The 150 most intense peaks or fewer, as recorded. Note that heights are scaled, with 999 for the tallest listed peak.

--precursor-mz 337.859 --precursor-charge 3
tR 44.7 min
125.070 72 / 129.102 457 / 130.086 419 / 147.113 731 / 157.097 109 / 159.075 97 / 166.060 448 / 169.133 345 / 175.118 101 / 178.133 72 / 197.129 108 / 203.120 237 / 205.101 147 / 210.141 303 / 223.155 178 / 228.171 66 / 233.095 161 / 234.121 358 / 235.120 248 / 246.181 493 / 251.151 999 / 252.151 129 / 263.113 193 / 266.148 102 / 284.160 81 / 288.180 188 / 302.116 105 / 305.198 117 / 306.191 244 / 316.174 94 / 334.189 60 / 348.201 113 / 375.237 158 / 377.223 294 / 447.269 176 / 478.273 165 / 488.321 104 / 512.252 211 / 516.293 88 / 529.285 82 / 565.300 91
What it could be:
1) IHPVSTMVK	99%
Modifications: none | Molecular formula: C45H78N12O12S | Theoretical neutral mass: 1010.5583 Da | Intensity explained: 63% | Backbone bonds with an ion: 7 of 8 | Taxon: Rattus norvegicus | Observed mass: 1010.555 Da
Fragment matches: y1-H2O at 129.102; y1-NH3 at 130.086; y1 at 147.113; int. PV-CO at 169.133; int. PV at 197.129; int. TM-CO at 205.101; a2 at 223.155; y2-H2O at 228.171; int. TM at 233.095; int. HP at 235.120; y2 at 246.181; b2 at 251.151; b2 M+1 at 252.151; int. PVS-H2O at 266.148; int. PVS at 284.160; int. HPV at 334.189; b3 at 348.201; y3 at 377.223; b4 at 447.269; y4 at 478.273; b5-H2O at 516.293; y5 at 565.300

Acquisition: Species: Rattus norvegicus. The proteins underwent trypsin digestion. Source instrument: Q Exactive.